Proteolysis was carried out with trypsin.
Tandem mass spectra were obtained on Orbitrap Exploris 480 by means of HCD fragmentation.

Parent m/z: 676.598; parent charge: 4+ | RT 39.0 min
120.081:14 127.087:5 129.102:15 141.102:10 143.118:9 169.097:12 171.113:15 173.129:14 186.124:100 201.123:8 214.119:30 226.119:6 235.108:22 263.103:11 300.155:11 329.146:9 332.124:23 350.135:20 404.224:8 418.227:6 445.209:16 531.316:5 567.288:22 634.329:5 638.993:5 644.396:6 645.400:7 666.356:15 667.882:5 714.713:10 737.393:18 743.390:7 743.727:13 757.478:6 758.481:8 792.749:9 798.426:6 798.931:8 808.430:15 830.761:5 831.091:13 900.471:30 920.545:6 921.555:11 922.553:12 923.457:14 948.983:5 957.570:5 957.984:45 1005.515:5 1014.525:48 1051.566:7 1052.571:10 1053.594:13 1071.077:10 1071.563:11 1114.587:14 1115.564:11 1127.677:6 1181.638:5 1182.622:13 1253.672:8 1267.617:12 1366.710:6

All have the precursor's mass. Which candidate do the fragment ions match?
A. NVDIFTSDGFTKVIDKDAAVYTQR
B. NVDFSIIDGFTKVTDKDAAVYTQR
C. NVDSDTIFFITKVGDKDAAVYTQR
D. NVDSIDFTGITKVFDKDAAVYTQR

Answer: B

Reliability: 99%
Peak identities:
  120.081 immonium F
  143.118 internal-AV-CO
  171.113 internal-AV
  173.129 internal-SI-CO
  186.124 a2
  201.123 internal-SI
  214.119 b2
  235.108 internal-FS
  263.103 internal-DF
  329.146 b3
  332.124 internal-DFS-H2O
  350.135 internal-DFS
  404.224 y3
  567.288 y4
  634.329 y11^2
  638.993 y17^3
  666.356 y5
  737.393 y6
  743.390 y20^3
  743.727 y20^3 M+1
  798.426 y14^2
  798.931 y14^2 M+1
  808.430 y7
  830.761 y22^3
  831.091 y22^3 M+1
  900.471 y16^2
  923.457 y8
  948.983 y17-H2O^2
  957.984 y17^2
  1005.515 y18-H2O^2
  1014.525 y18^2
  1051.566 y9
  1071.077 y19^2
  1114.587 y20^2
  1267.617 y11
  1366.710 y12